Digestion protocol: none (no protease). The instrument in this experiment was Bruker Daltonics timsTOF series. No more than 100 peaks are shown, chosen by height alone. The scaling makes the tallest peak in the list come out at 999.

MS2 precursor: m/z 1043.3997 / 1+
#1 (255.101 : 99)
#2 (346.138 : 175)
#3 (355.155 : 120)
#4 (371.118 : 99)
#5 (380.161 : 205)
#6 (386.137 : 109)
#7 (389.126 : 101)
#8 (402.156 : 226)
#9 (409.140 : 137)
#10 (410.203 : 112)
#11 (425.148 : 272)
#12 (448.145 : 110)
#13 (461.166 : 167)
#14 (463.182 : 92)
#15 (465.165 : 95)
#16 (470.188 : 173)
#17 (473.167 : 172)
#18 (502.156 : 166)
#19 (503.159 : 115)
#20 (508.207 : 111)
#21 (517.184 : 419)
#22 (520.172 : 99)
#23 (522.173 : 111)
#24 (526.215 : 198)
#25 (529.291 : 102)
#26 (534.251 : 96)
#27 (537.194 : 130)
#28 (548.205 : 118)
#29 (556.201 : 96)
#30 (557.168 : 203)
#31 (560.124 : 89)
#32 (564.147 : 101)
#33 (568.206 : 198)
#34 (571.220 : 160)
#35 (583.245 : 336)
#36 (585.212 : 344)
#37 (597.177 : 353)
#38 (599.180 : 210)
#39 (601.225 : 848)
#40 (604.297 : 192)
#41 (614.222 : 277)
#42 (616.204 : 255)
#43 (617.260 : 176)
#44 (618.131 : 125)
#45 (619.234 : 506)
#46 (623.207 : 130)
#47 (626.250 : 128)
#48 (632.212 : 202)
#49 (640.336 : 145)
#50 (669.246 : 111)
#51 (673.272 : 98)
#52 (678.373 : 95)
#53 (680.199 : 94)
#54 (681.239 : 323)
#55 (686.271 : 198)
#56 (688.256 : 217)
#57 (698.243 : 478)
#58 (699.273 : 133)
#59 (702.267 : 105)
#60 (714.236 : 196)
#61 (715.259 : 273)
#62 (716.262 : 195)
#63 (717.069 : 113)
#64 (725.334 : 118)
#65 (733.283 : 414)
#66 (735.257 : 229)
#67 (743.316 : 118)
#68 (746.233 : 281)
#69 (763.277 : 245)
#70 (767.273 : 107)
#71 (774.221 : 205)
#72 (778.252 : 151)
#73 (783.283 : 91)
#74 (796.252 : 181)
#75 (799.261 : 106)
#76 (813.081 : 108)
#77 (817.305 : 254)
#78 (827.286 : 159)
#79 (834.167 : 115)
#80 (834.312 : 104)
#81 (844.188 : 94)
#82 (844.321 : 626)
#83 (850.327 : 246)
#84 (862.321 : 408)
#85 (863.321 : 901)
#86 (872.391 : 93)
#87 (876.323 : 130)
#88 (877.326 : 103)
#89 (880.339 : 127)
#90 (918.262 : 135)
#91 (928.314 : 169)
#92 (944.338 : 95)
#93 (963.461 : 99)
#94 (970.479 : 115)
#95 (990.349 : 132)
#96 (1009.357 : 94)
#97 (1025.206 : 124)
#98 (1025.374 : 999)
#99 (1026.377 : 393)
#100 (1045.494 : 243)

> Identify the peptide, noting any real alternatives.
VMDDGTNEY - 0.99

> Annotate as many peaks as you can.
mz,ion
346.14,b3
389.13,internal DDGT
402.16,internal GTNE
461.17,b4
508.21,y4-H2O
526.22,y4
583.25,y5
601.23,b6-H2O
619.23,b6
681.24,y6-NH3
698.24,y6
715.26,b7-H2O
716.26,b7-H2O iso1
733.28,b7
796.25,y7-NH3
844.32,b8-H2O
862.32,b8
944.34,y8
1025.37,precursor-H2O
1026.38,precursor-H2O iso1

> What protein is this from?
Pecanex-like protein 1 (PCNX1, Q96RV3), residues 1916 to 1924.

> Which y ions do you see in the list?
y4, y5, y6 and y8.

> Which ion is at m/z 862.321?
Peak m/z 862.321 -> b8: the first 8 residues (VMDDGTNE), charge 1+.